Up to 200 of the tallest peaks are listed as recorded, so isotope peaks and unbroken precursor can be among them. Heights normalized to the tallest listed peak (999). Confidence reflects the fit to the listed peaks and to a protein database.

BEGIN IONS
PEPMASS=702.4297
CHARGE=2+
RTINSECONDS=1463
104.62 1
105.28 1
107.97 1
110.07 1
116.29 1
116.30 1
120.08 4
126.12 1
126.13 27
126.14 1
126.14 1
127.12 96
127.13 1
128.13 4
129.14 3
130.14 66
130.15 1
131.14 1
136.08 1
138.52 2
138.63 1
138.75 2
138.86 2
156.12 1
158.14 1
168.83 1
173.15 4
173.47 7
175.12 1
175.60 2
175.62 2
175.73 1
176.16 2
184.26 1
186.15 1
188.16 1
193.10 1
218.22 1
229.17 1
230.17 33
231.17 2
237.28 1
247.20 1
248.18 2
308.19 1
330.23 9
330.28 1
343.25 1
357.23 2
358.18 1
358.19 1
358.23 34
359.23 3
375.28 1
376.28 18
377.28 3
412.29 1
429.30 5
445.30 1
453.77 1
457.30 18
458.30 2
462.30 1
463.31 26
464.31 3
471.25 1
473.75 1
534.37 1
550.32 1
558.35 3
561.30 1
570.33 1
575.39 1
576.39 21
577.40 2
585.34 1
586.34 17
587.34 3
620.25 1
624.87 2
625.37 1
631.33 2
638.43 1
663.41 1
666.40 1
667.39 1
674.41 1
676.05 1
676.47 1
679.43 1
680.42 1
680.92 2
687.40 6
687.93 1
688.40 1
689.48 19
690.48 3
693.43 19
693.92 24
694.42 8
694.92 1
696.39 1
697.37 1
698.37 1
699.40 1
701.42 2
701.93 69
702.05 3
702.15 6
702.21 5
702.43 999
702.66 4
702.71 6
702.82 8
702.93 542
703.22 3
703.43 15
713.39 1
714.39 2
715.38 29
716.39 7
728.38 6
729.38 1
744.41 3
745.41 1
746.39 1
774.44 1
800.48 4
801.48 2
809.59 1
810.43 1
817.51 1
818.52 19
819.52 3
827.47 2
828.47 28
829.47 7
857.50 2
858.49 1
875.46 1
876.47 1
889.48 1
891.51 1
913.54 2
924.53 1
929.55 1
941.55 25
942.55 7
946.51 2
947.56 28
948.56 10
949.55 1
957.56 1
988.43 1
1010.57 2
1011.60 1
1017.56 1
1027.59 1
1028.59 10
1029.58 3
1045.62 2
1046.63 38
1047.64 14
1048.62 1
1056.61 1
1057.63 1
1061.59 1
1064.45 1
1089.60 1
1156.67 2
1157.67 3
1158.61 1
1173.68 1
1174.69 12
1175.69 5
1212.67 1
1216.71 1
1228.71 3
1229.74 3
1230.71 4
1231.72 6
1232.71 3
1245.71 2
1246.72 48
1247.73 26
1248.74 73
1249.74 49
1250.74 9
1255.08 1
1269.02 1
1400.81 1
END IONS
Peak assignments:
- y1 +K(+229.16), 376.28
- y2 +S, 463.31
- y3 +L, 576.39
- y4 +L, 689.48
- y5 +E, 818.52
- y6 +E, 947.56
- y7 +V, 1046.63
- b1 +(+229.16)-Q, 358.23
- b2 +V, 457.30
- b3 +E, 586.34
- b4 +E, 715.38
- b5 +L, 828.47
- b6 +L, 941.55
- b7 +S, 1028.59
- y2-H2O, 445.30
- y6-H2O, 929.55
- b4-H2O, 697.37
- b6-NH3, 924.53
- b7-H2O, 1010.57
- a1, 330.23
- a2, 429.30
- a3, 558.35
- a5, 800.48
- precursor-H2O++, 693.43
- precursor-NH3++, 693.92
- precursor++, 702.43
- internal-VEEL, 471.25
- cleaved tag, 230.17
- reporter ion, 126.12
- reporter ion, 126.13
- reporter ion, 126.14
- reporter ion, 127.12
- reporter ion, 127.13
- reporter ion, 128.13
- reporter ion, 129.14
- reporter ion, 130.14
- reporter ion, 131.14
- cleaved tag isotope, 231.17
- b1 isotope, 359.23
- y1 isotope, 377.28
- b2 isotope, 458.30
- y2 isotope, 464.31
- y3 isotope, 577.40
- b3 isotope, 587.34
- y4 isotope, 690.48
- precursor-NH3++ isotope, 694.42
- b4 isotope, 716.39
- a5 isotope, 801.48
- y5 isotope, 819.52
- b5 isotope, 829.47
- b6 isotope, 942.55
- y6 isotope, 948.56
- y7 isotope, 1047.64
Likeliest peptide: (+229.16)-QVEELLSK(+229.16) (very high, 99%)
Modified residues: a TMT 6/10/11-plex tag on the N-terminus and a TMT 6/10/11-plex tag on K8
Formula: C57[13C]8H112N12[15N]2O19
Calculated monoisotopic mass: 1402.8437 Da
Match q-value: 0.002
Taxon: Chlamydomonas reinhardtii
Observed mass: 1402.845 Da

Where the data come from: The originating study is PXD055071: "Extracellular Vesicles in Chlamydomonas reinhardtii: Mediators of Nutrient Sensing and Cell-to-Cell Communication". Sample organism: Chlamydomonas reinhardtii. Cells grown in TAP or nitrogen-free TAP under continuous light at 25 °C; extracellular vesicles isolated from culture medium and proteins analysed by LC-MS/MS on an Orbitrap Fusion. Protein cleavage by trypsin. Instrument = Orbitrap Fusion; fragmentation = HCD.